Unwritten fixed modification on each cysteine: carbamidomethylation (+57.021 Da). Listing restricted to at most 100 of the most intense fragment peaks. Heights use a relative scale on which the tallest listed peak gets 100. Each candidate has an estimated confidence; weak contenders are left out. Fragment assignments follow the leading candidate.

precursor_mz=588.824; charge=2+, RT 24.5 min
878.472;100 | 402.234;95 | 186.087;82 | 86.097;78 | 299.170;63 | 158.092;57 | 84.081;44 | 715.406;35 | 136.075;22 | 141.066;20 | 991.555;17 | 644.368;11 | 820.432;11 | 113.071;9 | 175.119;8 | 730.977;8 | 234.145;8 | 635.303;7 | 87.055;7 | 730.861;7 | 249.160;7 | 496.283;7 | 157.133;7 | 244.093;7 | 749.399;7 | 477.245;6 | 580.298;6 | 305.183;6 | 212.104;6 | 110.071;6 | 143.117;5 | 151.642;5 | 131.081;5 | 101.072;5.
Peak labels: 84.081 [imm(K-NH3)]; 86.097 [imm(L/I)]; 87.055 [a1]; 136.075 [imm(Y)]; 158.092 [a2]; 186.087 [b2]; 234.145 [y2]; 299.170 [b3]; 305.183 [y3]; 402.234 [y4]; 477.245 [YAK(+114.04) internal]; 496.283 [y8++]; 644.368 [y5]; 715.406 [y6]; 878.472 [y7]; 991.555 [y8]
Candidate: NAIYAK(+114.04)PASK
Chance of being right: 0.99
Other contenders: none in contention
Modifications: a diglycine remnant of ubiquitin on K6
Calculated mass: 1175.6299 Da
Matched intensity: 82%
Backbone bonds with an ion: 7 of 9
Source protein: Actin-related protein 2/3 complex subunit 3 (Arpc3, Q9JM76)
Residues the ladder does not order: N1-A2, S9-K10

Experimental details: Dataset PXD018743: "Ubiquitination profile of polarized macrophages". Source species: Mus musculus. Sample details: material: macrophages; treatment: vehicle (PBS); extract: K-ε-GG ubiquitin remnant peptide enrichment. The proteins had been digested by trypsin. Acquisition details: instrument Q Exactive, fragmentation HCD.